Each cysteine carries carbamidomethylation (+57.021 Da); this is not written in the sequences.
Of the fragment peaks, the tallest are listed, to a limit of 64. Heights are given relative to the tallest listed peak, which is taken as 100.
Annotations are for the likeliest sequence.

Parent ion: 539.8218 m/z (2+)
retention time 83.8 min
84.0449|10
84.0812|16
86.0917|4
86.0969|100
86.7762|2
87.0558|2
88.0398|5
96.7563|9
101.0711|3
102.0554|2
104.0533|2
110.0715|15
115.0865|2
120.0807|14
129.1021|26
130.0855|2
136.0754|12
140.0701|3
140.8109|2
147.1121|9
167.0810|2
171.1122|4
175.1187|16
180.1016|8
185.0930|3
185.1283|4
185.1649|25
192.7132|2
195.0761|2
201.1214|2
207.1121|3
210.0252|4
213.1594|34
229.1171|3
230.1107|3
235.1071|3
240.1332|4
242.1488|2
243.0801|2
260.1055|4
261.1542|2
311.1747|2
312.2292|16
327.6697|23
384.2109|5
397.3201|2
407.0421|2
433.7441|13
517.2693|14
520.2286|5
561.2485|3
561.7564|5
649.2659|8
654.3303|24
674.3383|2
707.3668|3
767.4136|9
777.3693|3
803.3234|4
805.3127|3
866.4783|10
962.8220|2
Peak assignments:
* 175.1187 = y1 +R
* 517.2693 = y5
* 654.3303 = y6 +H
* 327.6697 = y6^2
* 767.4136 = y7 +I
* 384.2109 = y7^2
* 866.4783 = y8 +V
* 433.7441 = y8^2
* 213.1594 = b2 +LV
* 312.2292 = b3 +V
* 185.1649 = a2
* 84.0449 = imm E-H2O
* 86.0969 = imm L/I
* 102.0554 = imm E
* 110.0715 = imm H
Possible peptides:
1. LVVIHGEGVR [99%]
Modifications: none | Elemental formula: C48H83N15O13 | Precursor mass error: -0.4 ppm | Source protein: Eukaryotic translation initiation factor 3 subunit B (TRIADDRAFT_21889, B3RPX9) | Neutral mass: 1077.629 Da | Order taken from the database: L1-V2, G6-V9

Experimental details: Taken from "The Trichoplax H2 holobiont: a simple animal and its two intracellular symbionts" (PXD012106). This sample is of Trichoplax sp. H2 origin. The sample: material: whole animals. The digesting enzyme was trypsin. Instrument: Q Exactive; fragmentation: HCD.